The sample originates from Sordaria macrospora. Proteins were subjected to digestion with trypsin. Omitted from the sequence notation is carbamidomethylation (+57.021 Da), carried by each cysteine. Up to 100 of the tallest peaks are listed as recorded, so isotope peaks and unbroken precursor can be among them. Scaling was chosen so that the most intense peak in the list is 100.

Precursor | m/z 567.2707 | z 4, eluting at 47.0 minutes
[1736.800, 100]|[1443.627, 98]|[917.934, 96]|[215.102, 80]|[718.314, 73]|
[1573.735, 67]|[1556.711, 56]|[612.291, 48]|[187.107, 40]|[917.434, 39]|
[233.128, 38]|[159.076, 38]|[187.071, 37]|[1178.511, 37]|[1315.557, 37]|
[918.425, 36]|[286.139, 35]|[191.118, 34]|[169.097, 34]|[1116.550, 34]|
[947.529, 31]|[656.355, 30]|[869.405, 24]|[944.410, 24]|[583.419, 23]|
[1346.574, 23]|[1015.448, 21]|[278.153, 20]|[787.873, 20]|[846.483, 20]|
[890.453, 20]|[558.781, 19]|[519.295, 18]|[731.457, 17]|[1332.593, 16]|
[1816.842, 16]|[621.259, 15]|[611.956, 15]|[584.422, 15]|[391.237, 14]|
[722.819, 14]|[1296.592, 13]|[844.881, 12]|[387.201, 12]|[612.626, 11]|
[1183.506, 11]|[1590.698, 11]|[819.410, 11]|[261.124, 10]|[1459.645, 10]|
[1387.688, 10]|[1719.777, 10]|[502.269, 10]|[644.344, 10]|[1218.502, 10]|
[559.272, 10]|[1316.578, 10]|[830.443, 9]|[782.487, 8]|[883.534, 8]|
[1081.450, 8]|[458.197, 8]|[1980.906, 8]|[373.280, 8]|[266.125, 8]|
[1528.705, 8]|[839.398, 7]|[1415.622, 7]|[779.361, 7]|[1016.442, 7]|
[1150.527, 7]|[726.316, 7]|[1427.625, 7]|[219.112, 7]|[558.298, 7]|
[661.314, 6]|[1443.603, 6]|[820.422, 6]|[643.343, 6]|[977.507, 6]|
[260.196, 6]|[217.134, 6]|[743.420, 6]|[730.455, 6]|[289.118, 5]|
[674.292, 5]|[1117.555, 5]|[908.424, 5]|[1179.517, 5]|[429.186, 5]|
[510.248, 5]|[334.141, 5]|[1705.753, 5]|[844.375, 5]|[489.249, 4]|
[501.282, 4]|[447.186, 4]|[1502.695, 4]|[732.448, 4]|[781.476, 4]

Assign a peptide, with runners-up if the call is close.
{"VDAFPYADRDPEAYHQIMK": "99%"}

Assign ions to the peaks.
y(2) (278.153), y(3) (391.237), y(4) (519.295), y(5) (656.355), y(6) (819.410), y(7) (890.453), y(8) 2+ (510.248), y(9) (1116.550), y(9) 2+ (558.781), y(11) (1387.688), y(12) (1502.695), y(13) (1573.735), y(14) (1736.800), y(15) 2+ (917.434), y(15) 3+ (611.956), y(16) (1980.906), b(2) (215.102), b(3) (286.139), b(10) (1150.527), y(2)-NH3 (261.124), y(4)-H2O (501.282), y(4)-NH3 (502.269), y(13)-NH3 (1556.711), y(14)-NH3 (1719.777), y(15)-NH3 (1816.842), y(15)-H2O 2+ (908.424), a(2) (187.107), internal-DAF (334.141), internal-YHQ (429.186), internal-PYAD (447.186), internal-ADRD (458.197), internal-PYADRD (718.314), internal-PEAYHQ (726.316), y(9) 13C (1117.555)